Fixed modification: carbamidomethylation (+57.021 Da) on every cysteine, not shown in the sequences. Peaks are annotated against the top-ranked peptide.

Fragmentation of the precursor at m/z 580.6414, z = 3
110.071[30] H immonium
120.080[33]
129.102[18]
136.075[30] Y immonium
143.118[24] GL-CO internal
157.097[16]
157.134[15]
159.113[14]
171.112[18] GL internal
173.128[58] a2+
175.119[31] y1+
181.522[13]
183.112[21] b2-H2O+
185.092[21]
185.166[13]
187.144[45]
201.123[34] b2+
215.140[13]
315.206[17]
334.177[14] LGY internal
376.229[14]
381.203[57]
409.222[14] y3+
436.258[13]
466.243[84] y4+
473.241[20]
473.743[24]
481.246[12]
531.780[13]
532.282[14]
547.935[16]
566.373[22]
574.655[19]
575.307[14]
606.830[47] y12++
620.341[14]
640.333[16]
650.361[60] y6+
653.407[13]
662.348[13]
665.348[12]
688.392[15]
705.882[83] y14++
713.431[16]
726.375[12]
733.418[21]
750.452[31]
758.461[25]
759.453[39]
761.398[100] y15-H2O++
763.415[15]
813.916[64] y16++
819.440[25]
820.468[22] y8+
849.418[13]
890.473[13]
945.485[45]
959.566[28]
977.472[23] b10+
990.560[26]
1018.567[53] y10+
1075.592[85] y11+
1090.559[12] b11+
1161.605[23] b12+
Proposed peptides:
1. LSEPTHGPTGLALGYAR - 99%
PTMs: none; Error: +1.2 ppm; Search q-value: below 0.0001; From protein: Uncharacterized protein (TGME49_233870, S8GAC8); Species: Toxoplasma gondii

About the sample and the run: Taxon: Toxoplasma gondii ME49. Conditions of this sample: strain: ME49; extract: in-gel tryptic digest. The protein sample was treated with trypsin for digestion. What were the spectra measured on? Orbitrap Eclipse.